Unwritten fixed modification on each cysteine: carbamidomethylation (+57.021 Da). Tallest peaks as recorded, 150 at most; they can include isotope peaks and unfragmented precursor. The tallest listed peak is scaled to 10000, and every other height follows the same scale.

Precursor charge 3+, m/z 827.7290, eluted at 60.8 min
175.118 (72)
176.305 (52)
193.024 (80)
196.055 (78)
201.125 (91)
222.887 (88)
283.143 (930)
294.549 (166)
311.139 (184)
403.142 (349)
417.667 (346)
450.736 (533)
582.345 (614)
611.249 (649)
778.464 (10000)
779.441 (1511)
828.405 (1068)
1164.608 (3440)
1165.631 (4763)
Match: FYTDEGNYDLVGNNTPVFFIR - 0.60; or something else - 0.40
Peak identities: 175.118 -> y1 | 582.345 -> y4 | 778.464 -> y6 | 1164.608 -> y10 | 311.139 -> b2 | 283.143 -> a2

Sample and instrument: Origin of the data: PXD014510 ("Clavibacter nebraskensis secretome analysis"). Species: Clavibacter nebraskensis NCPPB 2581. The peptides come from proteins digested with trypsin. The peptides were measured on Q Exactive.